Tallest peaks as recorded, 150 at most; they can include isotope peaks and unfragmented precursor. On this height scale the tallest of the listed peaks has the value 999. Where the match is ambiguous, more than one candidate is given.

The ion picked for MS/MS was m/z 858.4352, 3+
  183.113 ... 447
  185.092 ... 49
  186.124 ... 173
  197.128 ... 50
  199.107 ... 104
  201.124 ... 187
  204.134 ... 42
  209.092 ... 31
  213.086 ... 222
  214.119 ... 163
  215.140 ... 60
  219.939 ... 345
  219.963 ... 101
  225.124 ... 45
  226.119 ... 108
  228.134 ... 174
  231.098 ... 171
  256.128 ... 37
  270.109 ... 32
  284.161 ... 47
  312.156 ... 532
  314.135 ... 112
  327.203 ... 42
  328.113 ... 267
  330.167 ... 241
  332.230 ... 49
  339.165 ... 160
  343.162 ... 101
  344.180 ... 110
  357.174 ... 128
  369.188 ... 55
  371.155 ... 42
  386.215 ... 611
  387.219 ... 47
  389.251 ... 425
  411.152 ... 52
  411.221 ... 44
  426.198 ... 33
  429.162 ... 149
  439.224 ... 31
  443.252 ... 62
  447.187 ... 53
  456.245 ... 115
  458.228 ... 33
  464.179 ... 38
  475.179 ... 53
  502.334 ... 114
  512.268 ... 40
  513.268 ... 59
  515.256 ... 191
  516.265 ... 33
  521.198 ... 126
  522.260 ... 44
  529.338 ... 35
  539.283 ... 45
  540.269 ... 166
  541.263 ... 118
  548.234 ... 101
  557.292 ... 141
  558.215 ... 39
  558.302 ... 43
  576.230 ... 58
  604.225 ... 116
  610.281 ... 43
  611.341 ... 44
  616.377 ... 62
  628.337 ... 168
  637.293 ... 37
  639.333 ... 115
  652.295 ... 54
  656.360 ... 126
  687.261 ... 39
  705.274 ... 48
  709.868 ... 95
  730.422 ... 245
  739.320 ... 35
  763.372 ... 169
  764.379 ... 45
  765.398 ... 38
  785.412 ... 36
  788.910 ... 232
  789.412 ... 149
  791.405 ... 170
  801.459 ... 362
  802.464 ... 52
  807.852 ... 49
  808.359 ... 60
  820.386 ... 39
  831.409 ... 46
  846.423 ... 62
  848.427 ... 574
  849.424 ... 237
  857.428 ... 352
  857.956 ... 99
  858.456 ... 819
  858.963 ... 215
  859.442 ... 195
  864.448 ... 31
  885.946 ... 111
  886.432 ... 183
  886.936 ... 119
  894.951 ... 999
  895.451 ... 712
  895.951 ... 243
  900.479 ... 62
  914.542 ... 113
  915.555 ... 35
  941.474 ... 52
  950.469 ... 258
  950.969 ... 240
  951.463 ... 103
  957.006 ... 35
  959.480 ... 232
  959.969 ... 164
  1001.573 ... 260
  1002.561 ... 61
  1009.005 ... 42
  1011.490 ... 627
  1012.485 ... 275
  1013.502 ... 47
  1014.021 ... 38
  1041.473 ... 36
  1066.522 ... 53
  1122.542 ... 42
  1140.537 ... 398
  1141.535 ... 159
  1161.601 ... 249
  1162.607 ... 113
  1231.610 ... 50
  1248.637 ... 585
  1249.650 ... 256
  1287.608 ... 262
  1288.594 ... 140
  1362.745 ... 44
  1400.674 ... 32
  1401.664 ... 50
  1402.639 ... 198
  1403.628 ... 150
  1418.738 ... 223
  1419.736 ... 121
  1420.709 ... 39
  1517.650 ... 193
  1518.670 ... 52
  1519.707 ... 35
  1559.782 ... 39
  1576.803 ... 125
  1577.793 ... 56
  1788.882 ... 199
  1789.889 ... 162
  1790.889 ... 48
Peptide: VTELNVEPDGTGLSC[Carbamidomethyl]SLANNIGKK[Carbamidomethyl] (leaning, 70%) / VTELNVEPDGTGLSC[Carbamidomethyl]SLANNIGK[Carbamidomethyl]K (doubtful, 5%)
Same sequence; the site is what is uncertain.
Measured neutral mass: 2572.284 Da
Explained peaks (first sequence): {"204.134": "y1", "332.230": "y2", "389.251": "y3", "502.334": "y4", "616.377": "y5", "730.422": "y6", "801.459": "y7", "914.542": "y8", "1001.573": "y9", "1161.601": "y10", "1248.637": "y11", "1418.738": "y13", "709.868": "y13++", "1576.803": "y15", "788.910": "y15++", "846.423": "y16++", "1788.882": "y17", "894.951": "y17++", "1009.005": "y19++", "201.124": "b2", "330.167": "b3", "443.252": "b4", "557.292": "b5", "656.360": "b6", "785.412": "b7", "186.124": "y1-H2O", "1231.610": "y11-NH3", "1559.782": "y15-NH3", "885.946": "y17-H2O++", "886.432": "y17-NH3++", "950.469": "y18-H2O++", "183.113": "b2-H2O", "312.156": "b3-H2O", "539.283": "b5-H2O", "540.269": "b5-NH3", "639.333": "b6-NH3", "864.448": "b8-H2O", "185.092": "internal-PD-CO", "213.086": "internal-PD", "214.119": "internal-NV", "228.134": "internal-LN", "231.098": "internal-TE", "270.109": "internal-PDG", "327.203": "internal-LNV", "339.165": "internal-ELN-H2O", "343.162": "internal-NVE", "344.180": "internal-TEL", "357.174": "internal-ELN", "371.155": "internal-PDGT", "456.245": "internal-ELNV", "458.228": "internal-TELN", "541.263": "internal-PDGTGL", "789.412": "y15++ isotope", "802.464": "y7 isotope", "886.936": "y17-NH3++ isotope", "895.451": "y17++ isotope", "895.951": "y17++ 2nd isotope", "950.969": "y18-H2O++ isotope", "951.463": "y18-H2O++ 2nd isotope", "1162.607": "y10 isotope", "1249.650": "y11 isotope", "1419.736": "y13 isotope", "1577.793": "y15 isotope", "1789.889": "y17 isotope", "1790.889": "y17 2nd isotope"}

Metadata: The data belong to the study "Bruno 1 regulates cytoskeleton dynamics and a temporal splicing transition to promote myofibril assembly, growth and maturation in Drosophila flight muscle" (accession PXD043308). The sample was obtained from Drosophila melanogaster. Sample conditions: material: flight muscle. Protein cleavage by trypsin. Instrument: Q Exactive HF; fragmentation: HCD.